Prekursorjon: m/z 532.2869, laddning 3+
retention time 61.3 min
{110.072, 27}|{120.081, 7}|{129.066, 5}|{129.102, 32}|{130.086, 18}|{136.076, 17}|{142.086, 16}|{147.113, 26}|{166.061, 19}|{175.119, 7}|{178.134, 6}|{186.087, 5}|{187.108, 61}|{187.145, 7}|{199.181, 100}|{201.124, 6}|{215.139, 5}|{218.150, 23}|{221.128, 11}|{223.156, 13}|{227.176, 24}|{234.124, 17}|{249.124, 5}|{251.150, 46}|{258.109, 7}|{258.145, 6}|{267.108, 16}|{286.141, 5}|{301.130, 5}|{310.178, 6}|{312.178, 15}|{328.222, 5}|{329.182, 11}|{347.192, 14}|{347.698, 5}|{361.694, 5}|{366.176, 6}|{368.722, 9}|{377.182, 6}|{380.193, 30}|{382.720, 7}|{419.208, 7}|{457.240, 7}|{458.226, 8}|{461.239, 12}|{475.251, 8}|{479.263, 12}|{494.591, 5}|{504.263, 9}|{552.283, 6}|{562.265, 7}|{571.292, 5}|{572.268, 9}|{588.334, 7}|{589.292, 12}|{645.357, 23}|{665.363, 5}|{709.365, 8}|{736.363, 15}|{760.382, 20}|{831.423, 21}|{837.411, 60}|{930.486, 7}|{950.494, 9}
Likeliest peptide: LHEVK(cm)VADGLQEAK
Est. probability: 75%
Measured neutral mass: 1593.839 Da
Annotation: b2 = 251.15, y1-H2O = 129.10, b3 = 380.19, Imm-H = 110.07, y1 = 147.11, y6 = 645.36, y2 = 218.15, y8 = 831.42, y7 = 760.38, y1-NH3 = 130.09, y3 = 347.19, a2 = 223.16, b4 = 479.26, y3-H2O = 329.18, b8 = 950.49, b9 2+ = 504.26, y4 = 475.25, y4-NH3 = 458.23, y9 = 930.49, y5 = 588.33, y4-H2O = 457.24, b6 2+ = 382.72, internal-HEV = 366.18, y2-NH3 = 201.12, y13 3+ = 494.59, internal-VAD = 286.14, b5 = 665.36

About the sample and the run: The study's record names Caenorhabditis elegans and Homo sapiens. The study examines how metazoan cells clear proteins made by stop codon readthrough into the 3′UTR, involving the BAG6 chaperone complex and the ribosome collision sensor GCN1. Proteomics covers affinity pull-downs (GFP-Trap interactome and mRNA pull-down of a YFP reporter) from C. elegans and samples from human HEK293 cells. Digestion protease: trypsin. MS2 spectra: HCD, acquired on Q Exactive HF.